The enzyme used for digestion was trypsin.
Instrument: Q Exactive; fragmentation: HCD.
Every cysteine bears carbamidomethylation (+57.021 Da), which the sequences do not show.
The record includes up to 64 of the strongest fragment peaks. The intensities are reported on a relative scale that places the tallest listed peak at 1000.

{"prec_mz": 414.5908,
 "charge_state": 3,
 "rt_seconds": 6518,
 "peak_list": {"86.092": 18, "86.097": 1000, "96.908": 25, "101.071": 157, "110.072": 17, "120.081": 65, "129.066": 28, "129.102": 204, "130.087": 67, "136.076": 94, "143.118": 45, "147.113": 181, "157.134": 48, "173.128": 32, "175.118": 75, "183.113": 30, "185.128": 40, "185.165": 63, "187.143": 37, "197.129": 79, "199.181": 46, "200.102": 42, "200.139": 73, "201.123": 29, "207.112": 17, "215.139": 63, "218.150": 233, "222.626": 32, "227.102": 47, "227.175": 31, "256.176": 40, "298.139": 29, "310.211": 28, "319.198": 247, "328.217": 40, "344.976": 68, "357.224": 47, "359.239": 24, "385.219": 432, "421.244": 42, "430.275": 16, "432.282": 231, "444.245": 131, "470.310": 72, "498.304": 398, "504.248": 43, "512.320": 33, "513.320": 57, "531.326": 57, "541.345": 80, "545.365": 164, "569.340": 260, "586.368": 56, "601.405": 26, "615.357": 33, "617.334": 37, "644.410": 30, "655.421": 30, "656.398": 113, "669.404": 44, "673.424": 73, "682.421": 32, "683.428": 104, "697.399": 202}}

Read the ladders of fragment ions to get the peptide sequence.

A neutral mass of 1240.751 Da follows from the precursor at m/z 414.5908 with charge 3+.

For the y series, read from the C-terminus and start from water plus a proton (19.018):
y1 147.113: +128.095 = K
y2 218.150: +71.037 = A
y3 319.198: +101.048 = T
y4 432.282: +113.084 = L/I
y5 545.365: +113.083 = L/I
y6 673.424: +128.059 = Q
Last y ion to MH+: 568.33 = an open gap

We read the b series from the N-terminus, starting from a proton (1.007):
b2 256.176: +255.169 = maybe R + V; order not shown
b3 385.219: +129.043 = E
b4 498.304: +113.085 = L/I
b5 569.340: +71.036 = A
b6 697.399: +128.059 = Q

Sequence with mass gaps: [gap 255.169]ELAQLLTAK. Mass does not tell L from I, so L stands for either.

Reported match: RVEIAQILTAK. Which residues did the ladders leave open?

RV weighs 255.170, for the gap of 255.169.
Its calculated mass is 1240.750 Da, and the precursor gives 1240.751.

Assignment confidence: 0.99
Peak labels:
* 86.097 = immonium L/I
* 101.071 = immonium Q
* 120.081 = b2-NH3^2+
* 129.102 = y1-H2O
* 130.087 = y1-NH3
* 147.113 = y1
* 157.134 = int IA-CO
* 185.128 = int IA
* 187.143 = int LT-CO
* 197.129 = int LT-H2O
* 199.181 = int IL-CO
* 200.102 = int AQ
* 200.139 = y2-H2O
* 201.123 = y2-NH3
* 215.139 = int LT
* 218.150 = y2
* 227.175 = int IL
* 256.176 = b2
* 319.198 = y3
* 357.224 = a3
* 385.219 = b3
* 432.282 = y4
* 470.310 = a4
* 498.304 = b4
* 541.345 = a5
* 545.365 = y5
* 569.340 = b5
* 656.398 = y6-NH3
* 669.404 = a6
* 673.424 = y6
* 697.399 = b6